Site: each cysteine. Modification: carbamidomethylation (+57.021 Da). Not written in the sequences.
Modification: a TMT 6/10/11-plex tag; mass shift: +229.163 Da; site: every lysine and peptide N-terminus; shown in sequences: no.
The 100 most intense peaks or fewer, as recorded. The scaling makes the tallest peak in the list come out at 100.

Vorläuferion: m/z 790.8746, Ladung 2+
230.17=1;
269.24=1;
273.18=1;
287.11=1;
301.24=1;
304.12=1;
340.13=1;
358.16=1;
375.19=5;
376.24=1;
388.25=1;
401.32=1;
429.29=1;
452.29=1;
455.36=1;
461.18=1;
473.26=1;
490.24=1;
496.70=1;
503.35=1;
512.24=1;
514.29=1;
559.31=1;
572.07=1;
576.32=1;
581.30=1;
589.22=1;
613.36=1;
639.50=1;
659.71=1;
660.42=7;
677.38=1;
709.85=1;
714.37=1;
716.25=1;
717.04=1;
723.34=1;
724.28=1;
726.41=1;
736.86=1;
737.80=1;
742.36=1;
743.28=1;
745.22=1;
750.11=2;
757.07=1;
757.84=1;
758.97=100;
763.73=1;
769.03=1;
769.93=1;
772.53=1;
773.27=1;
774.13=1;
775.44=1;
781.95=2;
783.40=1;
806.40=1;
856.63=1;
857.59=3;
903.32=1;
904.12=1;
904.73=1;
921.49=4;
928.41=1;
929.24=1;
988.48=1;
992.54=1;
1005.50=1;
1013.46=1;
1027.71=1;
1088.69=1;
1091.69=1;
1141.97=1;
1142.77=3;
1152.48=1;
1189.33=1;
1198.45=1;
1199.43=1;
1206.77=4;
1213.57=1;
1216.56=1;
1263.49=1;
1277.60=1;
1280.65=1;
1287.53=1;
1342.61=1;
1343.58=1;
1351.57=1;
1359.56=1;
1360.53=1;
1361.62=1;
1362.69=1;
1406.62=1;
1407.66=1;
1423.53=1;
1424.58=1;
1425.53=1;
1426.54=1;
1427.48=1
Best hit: AQM[+15.9949]TEDAVDAER
Match confidence: high
Other possibilities: n/a
Modified residues: oxidation on M3
Share of listed intensity explained: 10%
Backbone bonds with an ion: 2 of 11
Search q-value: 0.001
Protein: Complement C3 (C3, P01024)
Residues: 988-999
Species: Homo sapiens
Observed mass: 1579.735 Da
Assigned peaks: 375.19: y3 | 376.24: y3 isotope | 781.95: parent-H2O²⁺ | 921.49: b6 | 1206.77: b9

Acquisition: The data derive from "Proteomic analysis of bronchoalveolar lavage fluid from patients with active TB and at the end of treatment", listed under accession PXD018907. Sample origin: Homo sapiens. Experimental condition: material: bronchoalveolar lavage fluid supernatant; mixed groups: active TB pretreatment and end of treatment in one TMT set; extract: albumin and IgG depleted, C18 StageTip fractionated peptides; fraction: fraction 1. The digest was prepared with trypsin. Which instrument and fragmentation? Orbitrap Fusion Lumos and CID. Fragment m/z values are accurate only to about 0.5.